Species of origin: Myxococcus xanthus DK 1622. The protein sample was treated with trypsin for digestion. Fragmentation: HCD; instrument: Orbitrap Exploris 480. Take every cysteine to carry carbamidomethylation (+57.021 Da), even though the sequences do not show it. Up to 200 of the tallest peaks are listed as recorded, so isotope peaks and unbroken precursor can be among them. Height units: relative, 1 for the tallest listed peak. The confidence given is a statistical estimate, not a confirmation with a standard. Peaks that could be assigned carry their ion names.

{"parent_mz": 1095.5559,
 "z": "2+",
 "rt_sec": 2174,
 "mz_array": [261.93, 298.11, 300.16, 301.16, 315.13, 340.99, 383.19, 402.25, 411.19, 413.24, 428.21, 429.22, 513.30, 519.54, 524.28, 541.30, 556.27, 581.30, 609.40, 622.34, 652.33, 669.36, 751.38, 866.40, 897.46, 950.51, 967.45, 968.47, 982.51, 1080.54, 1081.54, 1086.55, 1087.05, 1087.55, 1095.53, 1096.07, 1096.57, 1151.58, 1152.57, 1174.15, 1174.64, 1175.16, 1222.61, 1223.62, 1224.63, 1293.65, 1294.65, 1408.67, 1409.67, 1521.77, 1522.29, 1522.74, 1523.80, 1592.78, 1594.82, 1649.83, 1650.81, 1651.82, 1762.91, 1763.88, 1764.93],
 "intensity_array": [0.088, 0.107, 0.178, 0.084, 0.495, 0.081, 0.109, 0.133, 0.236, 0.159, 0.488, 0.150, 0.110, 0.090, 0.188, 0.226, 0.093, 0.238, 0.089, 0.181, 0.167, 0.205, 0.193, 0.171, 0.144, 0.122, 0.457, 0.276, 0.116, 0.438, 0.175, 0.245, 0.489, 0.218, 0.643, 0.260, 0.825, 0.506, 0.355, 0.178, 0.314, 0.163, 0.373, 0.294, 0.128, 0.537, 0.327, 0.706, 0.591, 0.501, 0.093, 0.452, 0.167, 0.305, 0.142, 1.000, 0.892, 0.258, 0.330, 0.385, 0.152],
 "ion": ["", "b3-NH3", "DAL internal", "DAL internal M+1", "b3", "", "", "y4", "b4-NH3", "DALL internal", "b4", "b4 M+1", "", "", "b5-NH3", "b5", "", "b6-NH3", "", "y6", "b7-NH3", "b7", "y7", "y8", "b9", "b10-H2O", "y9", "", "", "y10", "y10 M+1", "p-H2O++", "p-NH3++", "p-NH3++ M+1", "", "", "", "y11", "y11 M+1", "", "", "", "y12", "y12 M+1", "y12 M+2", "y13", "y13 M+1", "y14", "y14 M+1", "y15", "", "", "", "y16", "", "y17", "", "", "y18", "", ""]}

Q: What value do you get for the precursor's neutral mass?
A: 2189.097 Da [(m/z − 1.00728) × 2].

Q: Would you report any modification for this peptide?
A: No, none to report.

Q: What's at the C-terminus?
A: It is arginine (R).

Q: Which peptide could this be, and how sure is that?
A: QDALLGALDAAALTDEGYGVAR
ID confidence: near certain
Also possible: n/a

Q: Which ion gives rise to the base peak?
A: At m/z 1649.83: y17, corresponding to the last 17 residues (GALDAAALTDEGYGVAR), charge 1+.

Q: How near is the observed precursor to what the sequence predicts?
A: The computed m/z is 1095.5555; the error is therefore +0.4 ppm.

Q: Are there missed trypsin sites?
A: None.

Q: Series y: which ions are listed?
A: y4, y6, y7, y8, y9, y10, y11, y12, y13, y14, y15, y16, y17 and y18.